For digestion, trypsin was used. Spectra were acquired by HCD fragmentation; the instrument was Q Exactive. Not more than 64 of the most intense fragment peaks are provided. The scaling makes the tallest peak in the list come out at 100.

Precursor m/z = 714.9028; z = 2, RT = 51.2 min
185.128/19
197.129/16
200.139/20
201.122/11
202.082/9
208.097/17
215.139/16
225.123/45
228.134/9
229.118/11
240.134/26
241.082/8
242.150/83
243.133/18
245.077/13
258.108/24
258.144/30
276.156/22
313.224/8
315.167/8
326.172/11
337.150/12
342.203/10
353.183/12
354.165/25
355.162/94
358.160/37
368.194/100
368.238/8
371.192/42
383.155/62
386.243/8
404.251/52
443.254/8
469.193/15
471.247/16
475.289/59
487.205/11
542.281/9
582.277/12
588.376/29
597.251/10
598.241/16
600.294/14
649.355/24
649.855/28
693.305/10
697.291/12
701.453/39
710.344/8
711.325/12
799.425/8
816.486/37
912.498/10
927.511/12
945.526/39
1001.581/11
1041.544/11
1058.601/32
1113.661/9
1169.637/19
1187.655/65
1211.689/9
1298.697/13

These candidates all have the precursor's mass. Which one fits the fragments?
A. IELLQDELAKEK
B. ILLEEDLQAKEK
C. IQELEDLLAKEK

C: IQELEDLLAKEK. Matched b and y ions: 5 for A, 3 for B and 11 for C.

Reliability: near certain, 99%
Peak assignments:
242.15 b2
1187.66 y10
475.29 y4
404.25 y3
225.12 b2-NH3
371.19 b3
701.45 y6
945.53 y8
358.16 int LED
816.49 y7
1058.60 y9
258.14 y2-H2O
588.38 y5
649.86 y11-NH3(2+)
354.17 b3-NH3
258.11 int QE
649.36 y11-H2O(2+)
276.16 y2
200.14 int AK
1169.64 y10-H2O
185.13 int LA
243.13 int EL
471.25 int LEDL
215.14 int EL-CO
1298.70 y11-NH3
245.08 int ED
927.51 y8-H2O
353.18 b3-H2O
711.33 b6-NH3
487.21 int ELED
229.12 int DL
201.12 int DL-CO
342.20 int DLL
386.24 y3-H2O
313.22 int LAK
710.34 b6-H2O